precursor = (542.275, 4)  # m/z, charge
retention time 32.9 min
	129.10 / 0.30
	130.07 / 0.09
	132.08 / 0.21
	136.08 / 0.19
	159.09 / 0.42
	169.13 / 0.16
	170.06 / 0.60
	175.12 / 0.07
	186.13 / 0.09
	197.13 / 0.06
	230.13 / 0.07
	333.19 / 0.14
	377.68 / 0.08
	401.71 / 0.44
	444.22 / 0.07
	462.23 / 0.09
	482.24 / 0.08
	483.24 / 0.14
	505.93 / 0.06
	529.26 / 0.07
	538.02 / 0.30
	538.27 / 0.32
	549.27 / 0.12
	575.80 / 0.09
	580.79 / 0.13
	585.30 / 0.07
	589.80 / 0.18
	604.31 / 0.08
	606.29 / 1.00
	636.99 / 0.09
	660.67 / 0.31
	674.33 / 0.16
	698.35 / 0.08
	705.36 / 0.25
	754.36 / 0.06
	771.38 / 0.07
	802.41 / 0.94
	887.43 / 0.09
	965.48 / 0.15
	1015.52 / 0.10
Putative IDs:
1. WADRLESTGGKYPVGSESAR 0.99
Mods: none; Theoretical neutral mass: 2165.0501 Da; Cleavages seen: 14 of 19; Organism: Homo sapiens; Order not shown by the fragments: D3-R4, L5-E6, S7-T8, G10-K11, S18-A19
Assigned peaks:
	129.10 / 0.30 <?>
	130.07 / 0.09 <?>
	132.08 / 0.21 <?>
	136.08 / 0.19 <Imm-Y>
	159.09 / 0.42 <Imm-W>
	169.13 / 0.16 <internal PV-CO>
	170.06 / 0.60 <?>
	175.12 / 0.07 <y1>
	186.13 / 0.09 <internal GK>
	197.13 / 0.06 <internal PV>
	230.13 / 0.07 <a2>
	333.19 / 0.14 <y3>
	377.68 / 0.08 <b6-NH3++>
	401.71 / 0.44 <y8++>
	444.22 / 0.07 <?>
	462.23 / 0.09 <y4>
	482.24 / 0.08 <?>
	483.24 / 0.14 <y9++>
	505.93 / 0.06 <?>
	529.26 / 0.07 <b4>
	538.02 / 0.30 <precursor-NH3++++>
	538.27 / 0.32 <precursor-NH3++++ isotope>
	549.27 / 0.12 <y5>
	575.80 / 0.09 <y11++>
	580.79 / 0.13 <?>
	585.30 / 0.07 <?>
	589.80 / 0.18 <?>
	604.31 / 0.08 <y12++>
	606.29 / 1.00 <y6>
	636.99 / 0.09 <y18+++>
	660.67 / 0.31 <y19+++>
	674.33 / 0.16 <b12-NH3++>
	698.35 / 0.08 <y14++>
	705.36 / 0.25 <y7>
	754.36 / 0.06 <b6-NH3>
	771.38 / 0.07 <b6>
	802.41 / 0.94 <y8>
	887.43 / 0.09 <?>
	965.48 / 0.15 <y9>
	1015.52 / 0.10 <?>

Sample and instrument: The analysed material came from Homo sapiens. Cleavage enzyme: trypsin. The data were collected using HCD fragmentation.